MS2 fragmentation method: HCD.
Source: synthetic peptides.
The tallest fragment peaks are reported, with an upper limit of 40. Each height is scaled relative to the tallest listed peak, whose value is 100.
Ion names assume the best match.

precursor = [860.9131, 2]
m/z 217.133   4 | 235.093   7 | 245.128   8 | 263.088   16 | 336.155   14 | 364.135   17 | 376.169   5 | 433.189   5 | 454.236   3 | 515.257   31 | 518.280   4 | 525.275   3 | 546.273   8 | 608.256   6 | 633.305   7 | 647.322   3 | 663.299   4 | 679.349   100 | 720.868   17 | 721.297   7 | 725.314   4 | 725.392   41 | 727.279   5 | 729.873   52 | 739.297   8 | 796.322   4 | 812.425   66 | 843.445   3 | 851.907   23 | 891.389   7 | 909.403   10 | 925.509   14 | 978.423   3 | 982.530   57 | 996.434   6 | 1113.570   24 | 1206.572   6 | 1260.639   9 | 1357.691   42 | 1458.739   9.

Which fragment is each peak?
515.257 y5
725.392 y7 +PL
812.425 y8 +S
925.509 y9 +I
982.530 y10 +G
1113.570 y11 +M
1260.639 y12 +F
1357.691 y13 +P
679.349 y13++
1458.739 y14 +T
729.873 y14++
263.088 b2 +MM
364.135 b3 +T
608.256 b5 +PF
739.297 b6 +M
796.322 b7 +G
909.403 b8 +I
996.434 b9 +S
1206.572 b11 +PL
720.868 y14-H2O++
891.389 b8-H2O
978.423 b9-H2O
235.093 a2
851.907 prec-H2O++
217.133 internal PF-CO
245.128 internal PF
376.169 internal PFM
433.189 internal PFMG
546.273 internal PFMGI
633.305 internal PFMGIS

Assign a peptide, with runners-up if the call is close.
- MMTPFMGISPLPGGER (0.99)

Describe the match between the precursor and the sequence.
-1.7 ppm, based on a calculated m/z of 860.9146.